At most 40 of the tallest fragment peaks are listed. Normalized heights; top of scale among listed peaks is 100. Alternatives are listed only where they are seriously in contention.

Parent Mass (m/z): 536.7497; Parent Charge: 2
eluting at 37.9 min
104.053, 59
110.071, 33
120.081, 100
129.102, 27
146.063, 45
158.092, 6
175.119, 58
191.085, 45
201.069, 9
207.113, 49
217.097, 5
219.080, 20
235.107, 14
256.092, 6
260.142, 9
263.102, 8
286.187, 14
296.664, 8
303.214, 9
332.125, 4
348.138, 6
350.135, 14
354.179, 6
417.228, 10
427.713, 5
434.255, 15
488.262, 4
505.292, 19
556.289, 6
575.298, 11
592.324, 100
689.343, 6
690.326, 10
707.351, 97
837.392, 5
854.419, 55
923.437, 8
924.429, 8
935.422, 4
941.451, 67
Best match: MSFDSAMKR, probability 0.99
Modified residues: none
Elemental formula: C44H73N13O14S2
Matched intensity: 88%
Bonds covered: 8 of 8
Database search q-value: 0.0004
Source protein: Aspartate carbamoyltransferase (pyrB, A0A558G866)
Position in protein: 56-64
Neutral mass: 1071.485 Da
Peaks accounted for:
- imm M, 104.05
- imm F, 120.08
- y1-17, 158.09
- y1, 175.12
- a2, 191.09
- b2-18, 201.07
- int(SF-28), 207.11
- int(SF-18), 217.10
- b2, 219.08
- int(SF), 235.11
- int(MK), 260.14
- int(FD), 263.10
- y2-17, 286.19
- y5(2+), 296.66
- y2, 303.21
- int(SFD-18), 332.13
- b3-18, 348.14
- int(SFD), 350.14
- y6(2+), 354.18
- y3-17, 417.23
- y7(2+), 427.71
- y3, 434.26
- y4-17, 488.26
- y4, 505.29
- y5-17, 575.30
- y5, 592.32
- y6-18, 689.34
- y6-17, 690.33
- y6, 707.35
- y7-17, 837.39
- y7, 854.42
- y8-18, 923.44
- y8-17, 924.43
- y8, 941.45

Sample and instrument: The biological source of the sample is Haloferax volcanii. Sample conditions: material: cytoplasmic extract, nickel affinity eluate; extract: His6-tag co-affinity isolation, tryptic digest. The protease here was trypsin. Mass spectrometer LTQ Orbitrap Velos, fragmentation HCD.